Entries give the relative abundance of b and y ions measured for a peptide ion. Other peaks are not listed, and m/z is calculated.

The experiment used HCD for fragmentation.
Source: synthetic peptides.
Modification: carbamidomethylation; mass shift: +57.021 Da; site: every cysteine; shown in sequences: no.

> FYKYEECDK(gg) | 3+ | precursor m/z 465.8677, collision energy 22
261.156 34 y1
268.610 14 y3 2+
311.139 28 b2
333.132 4 y4 2+
366.174 10 b5 2+
376.183 38 y2
430.695 29 b6 2+
479.185 13 y6 2+
510.710 12 b7 2+
536.213 29 y3
543.232 100 y7 2+
568.224 33 b8 2+
602.297 5 b4
624.764 83 y8 2+
665.256 8 y4
731.340 17 b5
794.299 3 y5
860.383 22 b6
957.362 9 y6

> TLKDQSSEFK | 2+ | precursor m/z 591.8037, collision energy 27
147.113 9 y1
215.139 15 b2
294.181 25 y2
343.234 2 b3
423.224 2 y3
458.261 7 b4
484.738 100 y8 2+
510.256 4 y4
541.280 17 y9 2+
586.320 3 b5
597.288 9 y5
673.352 1 b6
725.346 12 y6
840.373 51 y7
889.426 12 b8
968.468 55 y8
1036.495 5 b9

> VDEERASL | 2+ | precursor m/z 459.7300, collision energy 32
132.102 7 y1
215.103 15 b2
219.134 3 y2
344.145 1 b3
446.272 7 y4
575.315 21 y5
629.289 3 b5
700.326 2 b6
704.357 60 y6
787.358 4 b7
819.384 100 y7

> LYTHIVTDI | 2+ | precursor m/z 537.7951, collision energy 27
132.102 93 y1
247.129 76 y2
277.155 11 b2
314.676 4 b5 2+
348.177 21 y3
364.211 4 b6 2+
414.734 4 b7 2+
472.248 19 b8 2+
515.261 43 b4
560.329 2 y5
628.345 75 b5
697.388 9 y6
727.414 74 b6
798.436 23 y7
828.461 32 b7
943.488 100 b8
961.499 13 y8

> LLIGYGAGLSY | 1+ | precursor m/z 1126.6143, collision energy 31
182.081 8 y1
227.175 100 b2
269.113 65 y2
340.259 13 b3
382.197 9 y3
397.281 49 b4
439.219 9 y4
510.256 7 y5
567.277 30 y6
617.366 15 b6
688.403 16 b7
730.341 19 y7
745.424 61 b8
787.362 12 y8
858.508 11 b9
900.446 11 y9
945.540 6 b10